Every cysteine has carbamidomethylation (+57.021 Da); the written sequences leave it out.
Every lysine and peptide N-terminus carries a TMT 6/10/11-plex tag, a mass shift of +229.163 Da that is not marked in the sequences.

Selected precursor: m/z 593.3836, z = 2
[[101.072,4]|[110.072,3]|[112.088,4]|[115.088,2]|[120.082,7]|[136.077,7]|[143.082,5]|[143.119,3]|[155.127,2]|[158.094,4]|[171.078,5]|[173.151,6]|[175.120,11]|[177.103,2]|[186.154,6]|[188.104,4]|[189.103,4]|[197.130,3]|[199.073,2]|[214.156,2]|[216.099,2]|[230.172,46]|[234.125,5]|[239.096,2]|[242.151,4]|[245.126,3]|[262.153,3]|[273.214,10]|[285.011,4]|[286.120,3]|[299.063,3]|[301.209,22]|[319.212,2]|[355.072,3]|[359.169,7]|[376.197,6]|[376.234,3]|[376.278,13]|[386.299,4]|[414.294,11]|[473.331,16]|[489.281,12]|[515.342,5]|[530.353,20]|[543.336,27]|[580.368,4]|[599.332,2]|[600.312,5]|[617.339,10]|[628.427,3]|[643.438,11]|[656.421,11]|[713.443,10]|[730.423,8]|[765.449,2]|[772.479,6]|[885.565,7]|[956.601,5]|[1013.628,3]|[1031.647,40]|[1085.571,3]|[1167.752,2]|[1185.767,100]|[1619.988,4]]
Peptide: ALELGPK
How sure: 0.99
Chemical formula: C49[13C]8H98N10[15N]2O14 | Theoretical neutral mass: 1184.7535 Da | Share of listed intensity explained: 57% | Bonds covered: 6 of 6 | Taxon: Cupriavidus necator
Ion assignments:
230.172 → tag ion
273.214 → a1
301.209 → b1
376.278 → y1
386.299 → a2
414.294 → b2
473.331 → y2
515.342 → a3
530.353 → y3
543.336 → b3
628.427 → a4
643.438 → y4
656.421 → b4
713.443 → b5
772.479 → y5
885.565 → y6
1185.767 → p

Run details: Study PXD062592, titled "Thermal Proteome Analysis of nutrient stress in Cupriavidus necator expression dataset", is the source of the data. The sample was taken from Cupriavidus necator H16. The digesting enzyme was trypsin. Tandem mass spectra were obtained on Q Exactive. Note that fragments of known charge are reported as if singly charged.